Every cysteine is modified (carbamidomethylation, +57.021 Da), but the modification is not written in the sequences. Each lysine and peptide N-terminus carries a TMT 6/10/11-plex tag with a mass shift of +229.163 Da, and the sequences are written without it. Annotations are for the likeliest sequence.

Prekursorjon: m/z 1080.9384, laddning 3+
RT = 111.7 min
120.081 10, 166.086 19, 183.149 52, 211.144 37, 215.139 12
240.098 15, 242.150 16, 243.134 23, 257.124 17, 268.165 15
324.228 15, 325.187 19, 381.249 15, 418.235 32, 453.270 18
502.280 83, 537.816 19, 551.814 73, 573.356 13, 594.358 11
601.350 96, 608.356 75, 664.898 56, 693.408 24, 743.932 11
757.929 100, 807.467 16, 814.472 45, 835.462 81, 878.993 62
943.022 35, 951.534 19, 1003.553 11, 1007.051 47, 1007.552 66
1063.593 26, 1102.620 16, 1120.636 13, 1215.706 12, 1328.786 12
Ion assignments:
166.086,y1
502.280,b4
601.350,b5
835.462,b7
418.235,b7²⁺
1003.553,b9
1102.620,b10
551.814,b10²⁺
1215.706,b11
608.356,b11²⁺
1328.786,b12
664.898,b12²⁺
693.408,b13²⁺
757.929,b14²⁺
814.472,b15²⁺
878.993,b16²⁺
943.022,b17²⁺
1007.051,b18²⁺
1063.593,b19²⁺
573.356,a5
807.467,a7
183.149,internal PI-CO
211.144,internal PI
215.139,internal EL-CO
242.150,internal QL
243.134,internal EL
257.124,internal QQ
268.165,internal AVP
324.228,internal PIL
325.187,internal NPI
381.249,internal PAVL
453.270,internal PILE
120.081,Imm-F
1007.552,b18²⁺ 13C
Sequence: GSGAVPHPAVLIGELEQQLLQANPILEAF
Probability: 0.90
Mods: only the fixed ones
Elemental formula: C145[13C]4H239N36[15N]O43
Calculated monoisotopic mass: 3239.7757 Da
Error: +5.4 ppm
Bond coverage: 15 of 28
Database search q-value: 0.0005
From protein: LP03737p1 (zip-RC, J7JVR0)
Residues: 206-234
Peptide ends: one end was not made by the enzyme
Order taken from the database: G1-A4, P6-H7, P8-A9, L20-A28

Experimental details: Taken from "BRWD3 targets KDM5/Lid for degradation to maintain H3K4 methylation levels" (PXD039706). The sample was obtained from Drosophila melanogaster. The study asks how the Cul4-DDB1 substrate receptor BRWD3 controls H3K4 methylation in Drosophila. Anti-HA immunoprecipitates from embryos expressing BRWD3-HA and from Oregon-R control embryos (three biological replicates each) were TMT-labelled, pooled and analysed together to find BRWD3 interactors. Recorded for this sample: material: embryos; time: 18-24 h after egg laying; extract: anti-HA immunoprecipitation; mixed conditions: BRWD3-HA IP and Oregon-R control IP, 3 replicates each. For digestion, trypsin was used. The instrument in this experiment was Orbitrap Fusion; ions were fragmented by HCD.